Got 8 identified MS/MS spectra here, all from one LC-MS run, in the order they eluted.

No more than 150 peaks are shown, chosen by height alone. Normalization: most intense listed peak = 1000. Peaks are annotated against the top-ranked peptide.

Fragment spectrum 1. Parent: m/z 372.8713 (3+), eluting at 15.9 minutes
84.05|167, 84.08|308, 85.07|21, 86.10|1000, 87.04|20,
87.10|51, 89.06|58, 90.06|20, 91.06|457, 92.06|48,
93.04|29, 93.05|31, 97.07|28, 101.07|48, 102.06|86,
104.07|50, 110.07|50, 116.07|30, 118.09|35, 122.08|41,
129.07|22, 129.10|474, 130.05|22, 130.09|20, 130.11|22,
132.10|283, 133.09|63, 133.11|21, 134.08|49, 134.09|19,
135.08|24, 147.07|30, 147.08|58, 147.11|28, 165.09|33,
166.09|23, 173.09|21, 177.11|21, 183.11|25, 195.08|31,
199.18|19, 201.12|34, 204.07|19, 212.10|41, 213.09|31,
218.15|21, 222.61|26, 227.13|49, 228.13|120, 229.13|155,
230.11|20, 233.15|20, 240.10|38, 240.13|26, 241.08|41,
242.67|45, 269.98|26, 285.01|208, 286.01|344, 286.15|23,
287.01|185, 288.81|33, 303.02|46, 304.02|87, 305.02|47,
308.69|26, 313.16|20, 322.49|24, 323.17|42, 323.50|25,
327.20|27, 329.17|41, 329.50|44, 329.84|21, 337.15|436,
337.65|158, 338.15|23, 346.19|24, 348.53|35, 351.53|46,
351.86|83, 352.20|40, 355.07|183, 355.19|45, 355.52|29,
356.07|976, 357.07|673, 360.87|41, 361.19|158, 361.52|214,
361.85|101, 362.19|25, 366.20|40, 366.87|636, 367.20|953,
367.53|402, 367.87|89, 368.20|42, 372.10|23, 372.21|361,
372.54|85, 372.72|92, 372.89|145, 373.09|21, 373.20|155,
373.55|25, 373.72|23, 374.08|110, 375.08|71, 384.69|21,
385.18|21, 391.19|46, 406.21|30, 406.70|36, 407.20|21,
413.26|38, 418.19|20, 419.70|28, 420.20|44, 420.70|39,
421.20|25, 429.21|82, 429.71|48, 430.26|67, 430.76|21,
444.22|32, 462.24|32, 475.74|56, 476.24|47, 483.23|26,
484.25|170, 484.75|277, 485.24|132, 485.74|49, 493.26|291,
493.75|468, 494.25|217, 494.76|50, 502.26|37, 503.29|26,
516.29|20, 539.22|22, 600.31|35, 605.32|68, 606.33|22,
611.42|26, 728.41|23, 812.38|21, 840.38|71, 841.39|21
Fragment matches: y1 +L 132.10, y5(2+) 308.69, y6(2+) +D 366.20, y7(2+) +K 430.26, b5(2+) 329.17, b7(2+) +EA 429.21, b8(2+) +K 493.26, b2-H2O 240.10, b2-NH3 241.08, b4-H2O 483.23, b6-H2O(2+) 384.69, b6-NH3(2+) 385.18, b7-NH3 840.38, b7-H2O(2+) 420.20, b8-H2O(2+) 484.25, b8-NH3(2+) 484.75, a1 101.07, a2 230.11, prec-H2O(3+) 366.87, prec-NH3(3+) 367.20, E-H2O immonium 84.05, K-NH3 immonium 84.08, L/I immonium 86.10, E immonium 102.06, L/I immonium isotope 87.10, y1 isotope 133.11, prec-NH3(3+) isotope 367.53, prec-NH3(3+) 2nd isotope 367.87, prec-NH3(3+) 3rd isotope 368.20, b7-H2O(2+) isotope 420.70, b7-H2O(2+) 2nd isotope 421.20, y7(2+) isotope 430.76, b7-NH3 isotope 841.39
Best hit: QEKDREAKL
Chance of being right: 99%
Molecular formula: C46H81N15O17; Monoisotopic mass: 1115.5935 Da; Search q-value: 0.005; Organism: Homo sapiens; Observed mass: 1115.592 Da; Residues whose order the peaks leave open: Q1-E2, E6-A7

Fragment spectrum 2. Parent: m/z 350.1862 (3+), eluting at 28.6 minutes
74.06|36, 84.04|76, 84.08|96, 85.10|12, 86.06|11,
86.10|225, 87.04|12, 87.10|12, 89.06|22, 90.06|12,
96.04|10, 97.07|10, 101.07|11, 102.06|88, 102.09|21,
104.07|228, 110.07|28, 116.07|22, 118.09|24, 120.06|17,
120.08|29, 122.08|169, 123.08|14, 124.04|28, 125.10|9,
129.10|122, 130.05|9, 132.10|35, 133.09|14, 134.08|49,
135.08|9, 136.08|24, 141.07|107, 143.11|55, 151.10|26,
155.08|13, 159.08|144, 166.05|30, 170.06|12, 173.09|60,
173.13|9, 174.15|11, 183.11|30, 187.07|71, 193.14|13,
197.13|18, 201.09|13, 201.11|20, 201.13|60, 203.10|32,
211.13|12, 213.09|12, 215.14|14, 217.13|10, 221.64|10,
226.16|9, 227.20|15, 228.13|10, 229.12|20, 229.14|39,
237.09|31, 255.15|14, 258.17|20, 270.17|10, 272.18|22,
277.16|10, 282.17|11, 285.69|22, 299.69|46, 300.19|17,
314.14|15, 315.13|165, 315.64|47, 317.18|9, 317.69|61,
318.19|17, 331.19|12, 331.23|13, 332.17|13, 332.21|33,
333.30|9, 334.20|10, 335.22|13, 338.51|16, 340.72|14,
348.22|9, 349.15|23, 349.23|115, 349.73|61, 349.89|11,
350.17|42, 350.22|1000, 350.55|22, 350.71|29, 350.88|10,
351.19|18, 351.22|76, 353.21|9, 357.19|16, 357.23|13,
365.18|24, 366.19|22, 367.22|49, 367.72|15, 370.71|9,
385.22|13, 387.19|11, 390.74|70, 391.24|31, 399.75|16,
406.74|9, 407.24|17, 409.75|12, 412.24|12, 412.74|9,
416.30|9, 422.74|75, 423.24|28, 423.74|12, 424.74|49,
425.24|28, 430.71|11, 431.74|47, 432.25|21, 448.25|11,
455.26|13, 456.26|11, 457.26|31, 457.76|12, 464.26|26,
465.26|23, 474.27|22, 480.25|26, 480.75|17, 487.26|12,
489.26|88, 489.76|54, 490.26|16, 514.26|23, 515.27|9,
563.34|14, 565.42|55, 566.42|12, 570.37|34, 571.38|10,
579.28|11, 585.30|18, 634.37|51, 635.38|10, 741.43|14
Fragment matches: y1 +M[Oxidation] 166.05, y2 +A 237.09, y3 +K 365.18, y4 +V 464.26, y5 +D 579.28, y7(2+) +RL 424.74, y8(2+) +E 489.26, b2 +AE 201.09, b3 +R 357.19, b5 +LD 585.30, b7(2+) +VK 406.74, y8-CH4SO(2+) 457.26, y8-H2O(2+) 480.25, a2 173.09, E-H2O immonium 84.04, K-NH3 immonium 84.08, L/I immonium 86.10, E immonium 102.06, L/I immonium isotope 87.10, y7(2+) isotope 425.24, y8-CH4SO(2+) isotope 457.76, y8-H2O(2+) isotope 480.75, y8(2+) isotope 489.76, y8(2+) 2nd isotope 490.26
Best hit: AERLDVKAM[Oxidation]
Chance of being right: 99%
Molecular formula: C43H77N13O15S; Monoisotopic mass: 1047.5383 Da; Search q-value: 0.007; Organism: Homo sapiens; Observed mass: 1047.537 Da; Residues whose order the peaks leave open: none

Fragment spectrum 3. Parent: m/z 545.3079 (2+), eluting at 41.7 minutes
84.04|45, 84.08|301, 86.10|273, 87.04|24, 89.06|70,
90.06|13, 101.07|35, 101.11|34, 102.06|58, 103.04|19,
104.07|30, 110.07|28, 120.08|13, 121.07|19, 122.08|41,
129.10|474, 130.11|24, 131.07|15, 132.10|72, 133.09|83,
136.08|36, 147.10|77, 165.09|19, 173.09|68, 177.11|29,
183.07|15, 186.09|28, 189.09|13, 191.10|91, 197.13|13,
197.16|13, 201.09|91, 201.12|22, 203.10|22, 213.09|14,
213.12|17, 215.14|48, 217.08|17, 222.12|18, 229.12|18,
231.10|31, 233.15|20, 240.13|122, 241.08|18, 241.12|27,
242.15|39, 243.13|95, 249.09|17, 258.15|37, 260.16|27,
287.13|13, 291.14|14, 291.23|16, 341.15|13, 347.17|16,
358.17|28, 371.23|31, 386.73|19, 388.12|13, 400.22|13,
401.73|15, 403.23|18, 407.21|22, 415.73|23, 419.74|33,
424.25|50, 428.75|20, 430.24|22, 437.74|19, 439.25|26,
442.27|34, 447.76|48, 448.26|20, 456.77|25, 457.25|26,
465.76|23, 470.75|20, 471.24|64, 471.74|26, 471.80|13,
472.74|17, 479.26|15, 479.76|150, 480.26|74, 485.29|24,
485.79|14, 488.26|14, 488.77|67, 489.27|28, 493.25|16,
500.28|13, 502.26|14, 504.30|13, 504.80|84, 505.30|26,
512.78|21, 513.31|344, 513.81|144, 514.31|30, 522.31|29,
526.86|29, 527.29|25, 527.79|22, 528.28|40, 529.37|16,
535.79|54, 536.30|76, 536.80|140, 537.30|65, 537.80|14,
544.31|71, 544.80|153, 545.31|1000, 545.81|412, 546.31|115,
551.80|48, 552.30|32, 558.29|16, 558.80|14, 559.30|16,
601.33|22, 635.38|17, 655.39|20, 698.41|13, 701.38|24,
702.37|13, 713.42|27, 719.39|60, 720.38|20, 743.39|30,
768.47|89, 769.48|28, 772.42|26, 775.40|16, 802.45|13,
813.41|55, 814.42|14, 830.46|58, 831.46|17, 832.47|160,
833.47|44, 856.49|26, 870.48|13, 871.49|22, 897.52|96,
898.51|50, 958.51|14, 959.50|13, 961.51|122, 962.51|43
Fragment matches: y1 +L 132.10, y2 +Q 260.16, y6 719.39, y7 +L 832.47, y8 +E 961.51, b2 +KE 258.15, b3 +L 371.23, b7 830.46, b7(2+) 415.73, b8(2+) +Q 479.76, y2-H2O 242.15, y2-NH3 243.13, y4-CH4SO 442.27, y4-H2O 488.26, y6-CH4SO 655.39, y7-CH4SO 768.47, y8-CH4SO 897.52, b2-H2O 240.13, b2-NH3 241.12, b8-H2O(2+) 470.75, b8-NH3(2+) 471.24, a1 101.11, prec-CH4SO(2+) 513.31, prec-H2O(2+) 536.30, prec-NH3(2+) 536.80, prec(2+) 545.31, E-H2O immonium 84.04, K-NH3 immonium 84.08, L/I immonium 86.10, Q immonium 101.07, E immonium 102.06, b8(2+) isotope 480.26, prec-CH4SO(2+) isotope 513.81, prec-CH4SO(2+) 2nd isotope 514.31, prec-NH3(2+) isotope 537.30, prec-NH3(2+) 2nd isotope 537.80, prec(2+) isotope 545.81, prec(2+) 2nd isotope 546.31, y7-CH4SO isotope 769.48, b7 isotope 831.46, y7 isotope 833.47, y8 isotope 962.51
Best hit: KELGRM[Oxidation]VQL
Chance of being right: 99%
Molecular formula: C46H84N14O14S; Monoisotopic mass: 1088.6012 Da; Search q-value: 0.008; Organism: Homo sapiens; Observed mass: 1088.601 Da; Residues whose order the peaks leave open: G4-V7

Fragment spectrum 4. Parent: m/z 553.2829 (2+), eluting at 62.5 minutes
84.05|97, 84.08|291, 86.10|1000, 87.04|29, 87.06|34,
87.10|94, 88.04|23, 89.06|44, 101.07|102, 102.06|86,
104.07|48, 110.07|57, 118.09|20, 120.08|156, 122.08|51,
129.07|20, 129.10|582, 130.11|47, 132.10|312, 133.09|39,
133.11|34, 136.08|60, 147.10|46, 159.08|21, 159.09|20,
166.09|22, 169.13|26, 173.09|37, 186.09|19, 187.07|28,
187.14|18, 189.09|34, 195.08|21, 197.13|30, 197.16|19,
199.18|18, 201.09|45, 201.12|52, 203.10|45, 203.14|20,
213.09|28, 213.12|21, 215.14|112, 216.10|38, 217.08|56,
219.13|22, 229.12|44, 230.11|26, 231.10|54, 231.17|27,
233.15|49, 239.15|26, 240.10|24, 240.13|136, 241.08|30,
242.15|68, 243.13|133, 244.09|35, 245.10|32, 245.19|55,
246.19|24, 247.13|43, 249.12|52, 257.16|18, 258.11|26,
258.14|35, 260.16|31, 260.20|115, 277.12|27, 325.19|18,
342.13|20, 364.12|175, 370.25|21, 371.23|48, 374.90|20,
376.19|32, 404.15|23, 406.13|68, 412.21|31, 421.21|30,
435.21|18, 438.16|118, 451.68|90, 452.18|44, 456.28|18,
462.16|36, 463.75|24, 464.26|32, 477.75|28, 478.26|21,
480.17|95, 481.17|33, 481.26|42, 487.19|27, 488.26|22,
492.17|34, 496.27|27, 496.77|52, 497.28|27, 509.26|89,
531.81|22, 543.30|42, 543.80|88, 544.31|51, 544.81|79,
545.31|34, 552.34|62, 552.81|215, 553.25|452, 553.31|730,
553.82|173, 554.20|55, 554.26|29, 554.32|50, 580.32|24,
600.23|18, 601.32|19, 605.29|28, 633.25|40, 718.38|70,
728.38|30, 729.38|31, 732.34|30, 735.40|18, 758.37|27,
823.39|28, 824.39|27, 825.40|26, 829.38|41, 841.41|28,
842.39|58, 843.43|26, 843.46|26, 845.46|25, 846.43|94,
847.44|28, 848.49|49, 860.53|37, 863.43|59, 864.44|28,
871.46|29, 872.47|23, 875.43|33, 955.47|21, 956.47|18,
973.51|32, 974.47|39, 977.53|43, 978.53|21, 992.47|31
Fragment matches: y1 +L 132.10, y2 +D 247.13, y4 +ST 435.21, y7 +KNW 863.43, y8 +E 992.47, b2 +IE 243.13, b3 +K 371.23, b6 +NWS 758.37, b8 +TD 974.47, y2-H2O 229.12, b7-H2O 841.41, b7-NH3 842.39, b7-H2O(2+) 421.21, a2 215.14, E-H2O immonium 84.05, K-NH3 immonium 84.08, L/I immonium 86.10, N immonium 87.06, D immonium 88.04, E immonium 102.06, W immonium 159.09, L/I immonium isotope 87.10, y1 isotope 133.11, y7 isotope 864.44
Best hit: IEKNWSTDL
Chance of being right: 95%
Molecular formula: C49H76N12O17; Monoisotopic mass: 1104.5451 Da; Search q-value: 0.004; Organism: Homo sapiens; Observed mass: 1104.551 Da; Residues whose order the peaks leave open: N4-W5
Another precursor seems to contribute: KEAEFLQKL (2+), giving b2 258.14, y2 260.20, b5 605.29, b6 718.38, b7 846.43, y7 848.49, y8 977.53

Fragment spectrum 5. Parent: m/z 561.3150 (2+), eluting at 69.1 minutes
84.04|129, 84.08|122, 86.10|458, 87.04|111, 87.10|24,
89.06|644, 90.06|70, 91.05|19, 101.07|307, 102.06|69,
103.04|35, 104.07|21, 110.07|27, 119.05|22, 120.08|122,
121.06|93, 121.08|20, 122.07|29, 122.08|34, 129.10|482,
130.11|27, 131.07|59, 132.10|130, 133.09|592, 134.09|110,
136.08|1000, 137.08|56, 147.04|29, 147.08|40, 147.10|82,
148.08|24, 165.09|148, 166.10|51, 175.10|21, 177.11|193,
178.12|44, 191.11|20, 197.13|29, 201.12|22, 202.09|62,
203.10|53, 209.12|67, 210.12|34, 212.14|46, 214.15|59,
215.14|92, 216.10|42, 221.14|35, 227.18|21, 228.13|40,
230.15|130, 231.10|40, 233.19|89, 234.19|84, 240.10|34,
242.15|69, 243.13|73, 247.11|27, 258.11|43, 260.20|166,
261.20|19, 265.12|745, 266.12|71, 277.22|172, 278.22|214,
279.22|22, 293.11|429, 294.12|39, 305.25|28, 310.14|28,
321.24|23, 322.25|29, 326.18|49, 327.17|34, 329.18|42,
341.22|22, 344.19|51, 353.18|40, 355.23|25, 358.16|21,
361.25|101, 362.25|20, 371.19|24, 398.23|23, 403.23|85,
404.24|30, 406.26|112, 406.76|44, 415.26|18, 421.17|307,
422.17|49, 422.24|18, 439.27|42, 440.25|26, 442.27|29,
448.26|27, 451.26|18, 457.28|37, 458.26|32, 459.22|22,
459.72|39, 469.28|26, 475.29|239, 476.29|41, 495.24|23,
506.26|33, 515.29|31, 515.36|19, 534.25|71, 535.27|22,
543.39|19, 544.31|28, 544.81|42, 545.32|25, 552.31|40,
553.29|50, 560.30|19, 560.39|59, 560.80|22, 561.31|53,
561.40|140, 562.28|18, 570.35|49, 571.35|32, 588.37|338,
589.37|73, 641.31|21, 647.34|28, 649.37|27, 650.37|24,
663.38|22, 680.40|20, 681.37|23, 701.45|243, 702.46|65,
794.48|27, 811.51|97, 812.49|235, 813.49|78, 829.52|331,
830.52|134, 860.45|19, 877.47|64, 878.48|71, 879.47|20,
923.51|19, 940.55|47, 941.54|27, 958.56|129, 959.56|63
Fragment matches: y1 +L 132.10, y2 +K 260.20, y3 +T 361.25, y4 +N 475.29, y5 +L 588.37, y6 +I 701.45, y7 +Q 829.52, y7(2+) 415.26, y8 +E 958.56, b2 +YE 293.11, b3 +Q 421.17, b4 +I 534.25, b5 +L 647.34, y4-H2O 457.28, y4-NH3 458.26, y7-H2O 811.51, y7-NH3 812.49, y7-H2O(2+) 406.26, y8-H2O 940.55, y8-NH3 941.54, a2 265.12, a4 506.26, prec-H2O(2+) 552.31, int TK-H2O 212.14, int QI-CO 214.15, int NT 216.10, int IL 227.18, int LN 228.13, int TK 230.15, int EQ-H2O 240.10, int QI 242.15, int EQ 258.11, int NTK-H2O 326.18, int LNT 329.18, int ILN 341.22, int NTK 344.19, int EQI-H2O 353.18, int QIL 355.23, int EQI 371.19, int ILNT 442.27, int QILN 469.28, E-H2O immonium 84.04, K-NH3 immonium 84.08, L/I immonium 86.10, Q immonium 101.07, E immonium 102.06, Y immonium 136.08, L/I immonium isotope 87.10, Y immonium isotope 137.08, y2 isotope 261.20, a2 isotope 266.12, b2 isotope 294.12, y3 isotope 362.25, y7-H2O(2+) isotope 406.76, b3 isotope 422.17, y4 isotope 476.29, y5 isotope 589.37, y6 isotope 702.46, y7-NH3 isotope 813.49, y7 isotope 830.52, y8 isotope 959.56
Best hit: YEQILNTKL
Chance of being right: 99%
Molecular formula: C51H84N12O16; Monoisotopic mass: 1120.6128 Da; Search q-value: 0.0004; Organism: Homo sapiens; Observed mass: 1120.615 Da; Residues whose order the peaks leave open: none

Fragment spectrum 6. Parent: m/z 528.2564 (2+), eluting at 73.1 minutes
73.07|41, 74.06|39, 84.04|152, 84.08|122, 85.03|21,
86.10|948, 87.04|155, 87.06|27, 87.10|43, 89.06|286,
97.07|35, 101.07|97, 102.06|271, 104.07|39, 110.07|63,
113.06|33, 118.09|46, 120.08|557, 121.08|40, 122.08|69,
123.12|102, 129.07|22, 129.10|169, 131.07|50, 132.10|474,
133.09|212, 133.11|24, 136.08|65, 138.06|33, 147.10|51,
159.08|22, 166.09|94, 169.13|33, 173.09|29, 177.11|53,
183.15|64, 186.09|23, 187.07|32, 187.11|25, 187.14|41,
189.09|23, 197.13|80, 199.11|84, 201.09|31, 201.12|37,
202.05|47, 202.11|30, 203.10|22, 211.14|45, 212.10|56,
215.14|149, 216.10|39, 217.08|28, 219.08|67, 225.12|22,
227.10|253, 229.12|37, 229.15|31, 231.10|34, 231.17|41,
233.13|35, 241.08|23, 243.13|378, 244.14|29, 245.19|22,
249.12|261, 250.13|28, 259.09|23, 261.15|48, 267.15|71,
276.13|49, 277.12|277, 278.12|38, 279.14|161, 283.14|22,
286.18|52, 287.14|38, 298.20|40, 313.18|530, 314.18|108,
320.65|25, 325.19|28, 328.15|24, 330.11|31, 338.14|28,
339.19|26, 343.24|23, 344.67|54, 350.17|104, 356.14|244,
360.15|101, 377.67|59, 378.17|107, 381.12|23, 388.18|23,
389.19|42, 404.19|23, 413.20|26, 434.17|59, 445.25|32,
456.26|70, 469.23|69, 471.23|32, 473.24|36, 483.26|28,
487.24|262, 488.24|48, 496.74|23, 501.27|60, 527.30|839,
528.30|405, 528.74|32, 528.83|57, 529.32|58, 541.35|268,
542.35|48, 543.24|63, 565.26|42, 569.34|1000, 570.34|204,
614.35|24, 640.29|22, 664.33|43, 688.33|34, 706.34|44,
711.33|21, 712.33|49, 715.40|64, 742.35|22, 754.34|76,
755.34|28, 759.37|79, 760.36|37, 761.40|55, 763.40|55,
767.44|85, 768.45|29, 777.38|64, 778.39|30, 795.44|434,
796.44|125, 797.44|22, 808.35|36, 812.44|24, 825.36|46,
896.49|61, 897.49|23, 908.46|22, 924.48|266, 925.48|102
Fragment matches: y1 +L 132.10, y2 +M[Oxidation] 279.14, y3 +A 350.17, y5 +SQ 565.26, b2 +FE 277.12, b3 +T 378.17, b6 +ISQ 706.34, b7 +A 777.38, y2-CH4SO 215.14, y3-CH4SO 286.18, y5-CH4SO 501.27, y6-CH4SO 614.35, y7-CH4SO 715.40, b3-H2O 360.15, b4-H2O 473.24, b6-H2O 688.33, b7-H2O 759.37, b7-NH3 760.36, a2 249.12, int SQA 287.14, int SQAM[Oxidation] 434.17, T immonium 74.06, E-H2O immonium 84.04, L/I immonium 86.10, Q immonium 101.07, E immonium 102.06, F immonium 120.08, L/I immonium isotope 87.10, F immonium isotope 121.08, y1 isotope 133.11, a2 isotope 250.13, b2 isotope 278.12
Best hit: FETISQAM[Oxidation]L
Chance of being right: 99%
Molecular formula: C46H74N10O16S; Monoisotopic mass: 1054.5005 Da; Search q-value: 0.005; Organism: Homo sapiens; Observed mass: 1054.498 Da; Residues whose order the peaks leave open: F1-E2, S5-Q6

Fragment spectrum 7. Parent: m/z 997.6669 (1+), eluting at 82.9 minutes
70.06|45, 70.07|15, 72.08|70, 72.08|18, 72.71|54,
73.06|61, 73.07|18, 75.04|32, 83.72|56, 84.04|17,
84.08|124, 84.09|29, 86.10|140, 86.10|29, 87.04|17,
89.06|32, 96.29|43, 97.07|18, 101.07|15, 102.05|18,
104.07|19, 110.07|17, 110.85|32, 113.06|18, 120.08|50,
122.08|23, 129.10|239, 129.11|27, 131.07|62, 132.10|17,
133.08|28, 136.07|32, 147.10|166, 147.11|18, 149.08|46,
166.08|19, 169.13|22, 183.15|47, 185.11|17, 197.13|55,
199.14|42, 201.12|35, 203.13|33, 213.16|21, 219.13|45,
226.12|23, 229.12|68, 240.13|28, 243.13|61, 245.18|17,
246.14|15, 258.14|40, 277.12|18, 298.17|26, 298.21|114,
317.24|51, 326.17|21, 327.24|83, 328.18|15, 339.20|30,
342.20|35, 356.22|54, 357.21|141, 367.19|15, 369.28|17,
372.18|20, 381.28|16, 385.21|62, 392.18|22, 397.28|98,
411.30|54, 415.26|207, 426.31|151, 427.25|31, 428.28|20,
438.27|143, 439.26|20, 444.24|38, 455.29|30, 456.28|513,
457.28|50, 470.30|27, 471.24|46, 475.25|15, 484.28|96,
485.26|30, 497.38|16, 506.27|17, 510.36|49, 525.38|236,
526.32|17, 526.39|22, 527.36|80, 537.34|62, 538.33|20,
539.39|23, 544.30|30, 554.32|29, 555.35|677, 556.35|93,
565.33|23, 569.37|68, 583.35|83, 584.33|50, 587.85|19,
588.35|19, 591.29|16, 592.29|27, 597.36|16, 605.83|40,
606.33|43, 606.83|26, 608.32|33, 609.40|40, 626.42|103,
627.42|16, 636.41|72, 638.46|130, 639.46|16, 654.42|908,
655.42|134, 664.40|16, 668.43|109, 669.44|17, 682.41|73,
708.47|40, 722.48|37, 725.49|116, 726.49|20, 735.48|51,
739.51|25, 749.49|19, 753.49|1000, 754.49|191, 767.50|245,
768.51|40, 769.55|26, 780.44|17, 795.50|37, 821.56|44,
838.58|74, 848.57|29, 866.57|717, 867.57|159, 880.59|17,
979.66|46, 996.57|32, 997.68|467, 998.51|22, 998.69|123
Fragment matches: y1 +L 132.10, y2 +I 245.18, b2 +VE 229.12, b3 +K 357.21, b4 +V 456.28, b5 +V 555.35, b6 +V 654.42, b7 +V 753.49, b8 +I 866.57, y8-H2O 880.59, b4-H2O 438.27, b4-NH3 439.26, b5-H2O 537.34, b6-H2O 636.41, b7-H2O 735.48, b8-H2O 848.57, a2 201.12, a4 428.28, a5 527.36, a6 626.42, a7 725.49, a8 838.58, prec-H2O 979.66, int VV 199.14, int KVV 327.24, int VVVV 397.28, int VVVI 411.30, int KVVV 426.31, V immonium 72.08, E-H2O immonium 84.04, K-NH3 immonium 84.08, L/I immonium 86.10, E immonium 102.05, b4 isotope 457.28, b5 isotope 556.35, a6 isotope 627.42, b6 isotope 655.42, a7 isotope 726.49, b7 isotope 754.49, b8 isotope 867.57
Best hit: VEKVVVVIL
Chance of being right: 99%
Molecular formula: C48H88N10O12; Monoisotopic mass: 996.6583 Da; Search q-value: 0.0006; Organism: Homo sapiens; Observed mass: 996.660 Da; Residues whose order the peaks leave open: V1-E2

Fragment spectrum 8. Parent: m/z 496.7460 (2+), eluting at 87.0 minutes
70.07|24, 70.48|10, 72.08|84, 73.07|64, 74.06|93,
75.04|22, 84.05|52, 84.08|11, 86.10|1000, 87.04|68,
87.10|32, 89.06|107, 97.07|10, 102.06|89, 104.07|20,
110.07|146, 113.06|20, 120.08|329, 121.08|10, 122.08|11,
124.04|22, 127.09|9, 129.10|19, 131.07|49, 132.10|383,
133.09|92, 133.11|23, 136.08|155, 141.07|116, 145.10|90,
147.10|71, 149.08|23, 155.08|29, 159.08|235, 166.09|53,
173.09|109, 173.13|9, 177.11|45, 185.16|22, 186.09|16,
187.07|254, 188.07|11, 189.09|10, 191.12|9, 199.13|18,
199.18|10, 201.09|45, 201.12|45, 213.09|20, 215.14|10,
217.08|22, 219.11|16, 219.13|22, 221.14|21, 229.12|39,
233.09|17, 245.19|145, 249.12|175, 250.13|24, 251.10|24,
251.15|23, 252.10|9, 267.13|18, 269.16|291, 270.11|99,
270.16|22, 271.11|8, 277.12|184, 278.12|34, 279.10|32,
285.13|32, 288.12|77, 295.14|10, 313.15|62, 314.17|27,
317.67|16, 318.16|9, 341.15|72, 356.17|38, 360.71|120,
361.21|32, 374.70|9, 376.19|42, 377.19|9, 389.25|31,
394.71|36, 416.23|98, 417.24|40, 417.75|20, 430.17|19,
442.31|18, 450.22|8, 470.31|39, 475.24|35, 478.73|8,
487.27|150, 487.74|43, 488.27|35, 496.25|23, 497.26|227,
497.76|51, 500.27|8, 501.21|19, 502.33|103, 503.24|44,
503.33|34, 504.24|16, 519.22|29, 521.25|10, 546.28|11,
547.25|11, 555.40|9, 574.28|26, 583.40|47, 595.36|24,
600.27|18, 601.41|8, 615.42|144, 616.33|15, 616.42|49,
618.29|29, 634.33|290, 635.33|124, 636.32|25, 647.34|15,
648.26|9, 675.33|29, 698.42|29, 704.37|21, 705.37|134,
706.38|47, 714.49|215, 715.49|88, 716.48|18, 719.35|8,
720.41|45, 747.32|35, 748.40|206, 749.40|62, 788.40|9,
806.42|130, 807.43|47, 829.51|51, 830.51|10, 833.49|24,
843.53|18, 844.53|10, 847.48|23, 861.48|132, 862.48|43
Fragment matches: y1 +L 132.10, y2 +H 269.16, y3 +F 416.23, y4 +A 487.27, y5 +F 634.33, y5(2+) 317.67, y6 +A 705.37, y7 +T 806.42, b2 +GE 187.07, b3 +T 288.12, y2-H2O 251.15, y7-H2O(2+) 394.71, b3-H2O 270.11, b4-H2O 341.15, a2 159.08, prec-H2O(2+) 487.74, int TA-CO 145.10, int TA-H2O 155.08, int TA 173.09, int AF-CO 191.12, int AF 219.11, int FH 285.13, int AFH 356.17, int FAFH 503.24, T immonium 74.06, E-H2O immonium 84.05, L/I immonium 86.10, E immonium 102.06, H immonium 110.07, F immonium 120.08, L/I immonium isotope 87.10, F immonium isotope 121.08, y1 isotope 133.11, b2 isotope 188.07, y2 isotope 270.16, b3-H2O isotope 271.11, y4 isotope 488.27, int FAFH isotope 504.24, y6 isotope 706.38, y7 isotope 807.43
Best hit: GETAFAFHL
Chance of being right: 99%
Molecular formula: C47H65N11O13; Monoisotopic mass: 991.4763 Da; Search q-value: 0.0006; Organism: Homo sapiens; Observed mass: 991.477 Da; Residues whose order the peaks leave open: G1-E2

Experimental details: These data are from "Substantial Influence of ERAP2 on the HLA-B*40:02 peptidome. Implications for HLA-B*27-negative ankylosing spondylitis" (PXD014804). The specimen is from Homo sapiens. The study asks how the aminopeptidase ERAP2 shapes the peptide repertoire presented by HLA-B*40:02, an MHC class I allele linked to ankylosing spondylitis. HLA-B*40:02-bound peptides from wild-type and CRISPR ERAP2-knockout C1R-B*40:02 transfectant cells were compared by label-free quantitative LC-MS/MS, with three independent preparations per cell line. Conditions of this sample: strain: HMy2.C1R transfected with HLA-B*40:02; material: B lymphoblastoid cells; extract: HLA class I-bound peptides (W6/32 immunoaffinity, acid elution). Enzyme: none (no digestion step). Data were collected with HCD fragmentation on Q Exactive.